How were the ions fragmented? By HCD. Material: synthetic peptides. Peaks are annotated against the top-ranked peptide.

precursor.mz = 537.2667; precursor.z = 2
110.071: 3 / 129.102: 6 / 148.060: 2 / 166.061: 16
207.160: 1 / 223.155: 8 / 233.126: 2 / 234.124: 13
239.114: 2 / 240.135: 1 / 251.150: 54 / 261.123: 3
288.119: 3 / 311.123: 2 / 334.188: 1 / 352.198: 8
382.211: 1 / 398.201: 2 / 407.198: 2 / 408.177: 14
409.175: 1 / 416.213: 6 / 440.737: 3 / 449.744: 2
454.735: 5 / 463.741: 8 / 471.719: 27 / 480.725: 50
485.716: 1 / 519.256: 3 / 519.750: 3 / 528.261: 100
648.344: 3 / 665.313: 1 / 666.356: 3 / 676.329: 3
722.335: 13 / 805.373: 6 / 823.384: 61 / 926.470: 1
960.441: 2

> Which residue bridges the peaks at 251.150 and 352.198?
Measured gap 101.048 versus residue mass 101.048: a match to threonine (T).

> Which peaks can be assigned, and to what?
110.071 [immonium H], 148.060 [y1], 223.155 [a2], 233.126 [internal-PY-CO], 239.114 [internal-HT], 251.150 [b2], 261.123 [internal-PY], 288.119 [internal-TGE], 311.123 [y2], 334.188 [b3-H2O], 352.198 [b3], 382.211 [b7++], 408.177 [y3], 416.213 [internal-TGEK], 454.735 [b8-H2O++], 463.741 [b8++], 471.719 [y8-H2O++], 480.725 [y8++], 528.261 [p-H2O++], 648.344 [b6-H2O], 665.313 [y5], 666.356 [b6], 722.335 [y6], 805.373 [y7-H2O], 823.384 [y7], 926.470 [b8], 960.441 [y8]

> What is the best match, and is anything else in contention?
IHTGEKPYE
Probability correct: 0.99

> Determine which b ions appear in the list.
b2, b3, b6, b7 and b8.

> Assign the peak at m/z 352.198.
You are looking at b3 at m/z 352.198, which corresponds to the first 3 residues (IHT), charge 1+.

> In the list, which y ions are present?
y1, y2, y3, y5, y6, y7 and y8.

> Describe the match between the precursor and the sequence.
The error is -0.1 ppm, given a calculated m/z of 537.2667.